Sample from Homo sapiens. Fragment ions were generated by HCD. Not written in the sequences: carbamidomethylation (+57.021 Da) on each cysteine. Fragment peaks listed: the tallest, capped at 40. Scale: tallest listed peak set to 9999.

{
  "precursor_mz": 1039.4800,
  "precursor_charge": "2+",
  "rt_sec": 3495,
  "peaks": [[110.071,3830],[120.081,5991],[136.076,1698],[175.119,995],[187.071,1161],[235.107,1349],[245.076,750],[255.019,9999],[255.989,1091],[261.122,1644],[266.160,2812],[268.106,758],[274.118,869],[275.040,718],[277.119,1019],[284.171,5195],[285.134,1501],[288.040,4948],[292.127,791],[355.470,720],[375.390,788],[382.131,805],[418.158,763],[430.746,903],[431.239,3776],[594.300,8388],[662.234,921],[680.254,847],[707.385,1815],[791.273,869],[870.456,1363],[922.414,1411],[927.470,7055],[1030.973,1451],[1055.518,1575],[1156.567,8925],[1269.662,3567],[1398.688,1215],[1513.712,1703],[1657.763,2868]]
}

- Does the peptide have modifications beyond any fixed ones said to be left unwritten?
  None to report.

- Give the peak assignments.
  284.171 (y2 +HK), 431.239 (y3 +F), 594.300 (y4 +Y), 707.385 (y5 +I), 870.456 (y6 +Y), 927.470 (y7 +G), 1055.518 (y8 +Q), 1156.567 (y9 +T), 1269.662 (y10 +L), 1398.688 (y11 +E), 1513.712 (y12 +D), 1657.763 (y14 +GS), 922.414 (y16 2+ +GE), 235.107 (b2 +FS), 292.127 (b3 +G), 680.254 (b7), 266.160 (y2-H2O), 274.118 (b3-H2O), 662.234 (b7-H2O), 791.273 (b8-H2O), 1030.973 (precursor-NH3 2+), 187.071 (internal GE), 245.076 (internal DE), 285.134 (internal FH), 110.071 (immonium H), 120.081 (immonium F), 136.076 (immonium Y)

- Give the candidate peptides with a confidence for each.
  FSGEGSDELTQGYIYFHK
Certainty: 99%

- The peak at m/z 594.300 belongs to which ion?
  The signal at m/z 594.300 is annotated y4: the last 4 residues (YFHK), charge 1+.